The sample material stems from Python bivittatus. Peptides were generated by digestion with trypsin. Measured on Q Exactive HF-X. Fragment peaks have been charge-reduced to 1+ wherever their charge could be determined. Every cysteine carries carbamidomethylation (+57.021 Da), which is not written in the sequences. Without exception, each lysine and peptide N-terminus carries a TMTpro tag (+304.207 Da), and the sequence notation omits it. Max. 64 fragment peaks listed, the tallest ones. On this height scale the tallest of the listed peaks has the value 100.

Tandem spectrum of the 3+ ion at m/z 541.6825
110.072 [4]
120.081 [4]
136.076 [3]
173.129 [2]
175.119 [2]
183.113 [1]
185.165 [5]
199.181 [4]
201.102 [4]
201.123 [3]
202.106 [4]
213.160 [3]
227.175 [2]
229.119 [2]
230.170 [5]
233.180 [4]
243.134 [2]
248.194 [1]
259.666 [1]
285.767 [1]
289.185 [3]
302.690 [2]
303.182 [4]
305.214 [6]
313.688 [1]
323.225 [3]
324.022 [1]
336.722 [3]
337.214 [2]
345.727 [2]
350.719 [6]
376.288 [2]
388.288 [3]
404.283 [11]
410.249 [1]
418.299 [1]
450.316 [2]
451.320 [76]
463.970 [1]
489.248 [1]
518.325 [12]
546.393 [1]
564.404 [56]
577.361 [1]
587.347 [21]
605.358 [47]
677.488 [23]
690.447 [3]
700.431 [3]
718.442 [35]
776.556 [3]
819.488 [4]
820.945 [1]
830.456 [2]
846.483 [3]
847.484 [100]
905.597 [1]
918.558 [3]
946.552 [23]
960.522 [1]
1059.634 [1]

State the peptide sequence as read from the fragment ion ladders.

For the precursor at m/z 541.6825 in charge state 3+, the neutral mass is 1622.026 Da.

Reading the y ions from the C-terminus, with water plus a proton (19.018) as the start:
y1 451.320: +432.302 = K(+304.21)
y2 564.404: +113.084 = L/I
y3 677.488: +113.084 = L/I
y4 776.556: +99.068 = V
y5 905.597: +129.041 = E
From the last y ion to the whole peptide (MH+): 717.44 = unidentified residues

b fragments, read from the N-terminus, starting with one proton (1.007):
b1 404.283: +403.276 = V with the terminal +304.21
b2 518.325: +114.042 = N
b3 605.358: +87.033 = S
b4 718.442: +113.084 = L/I
b5 847.484: +129.042 = E
b6 946.552: +99.068 = V
b7 1059.634: +113.082 = L/I
Taking water and the last b ion from MH+ leaves 545.39 = a gap, perhaps K(+304.21) + L/I

Match = VNSLEVLLK, mass (calc.) = 1622.026 Da. These steps cannot tell L from I.

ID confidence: near certain, 99%
Assigned peaks:
- b5, 847.484
- y1, 451.320
- y2, 564.404
- b3, 605.358
- b4, 718.442
- b6, 946.552
- y3, 677.488
- b3-H2O, 587.347
- b2, 518.325
- b1, 404.283
- tag ion, 305.214
- int(VL-CO), 185.165
- a5, 819.488
- int(LL-CO), 199.181
- int(SL), 201.123
- y4, 776.556
- a4, 690.447
- int(VL), 213.160
- a6, 918.558
- b4-H2O, 700.431
- a1, 376.288
- int(LE), 243.134
- int(EV), 229.119
- b5-NH3, 830.456
- int(SL-CO), 173.129
- int(LL), 227.175
- y5, 905.597
- b7, 1059.634
- a3, 577.361
- int(SL-H2O), 183.113
- y2-H2O, 546.393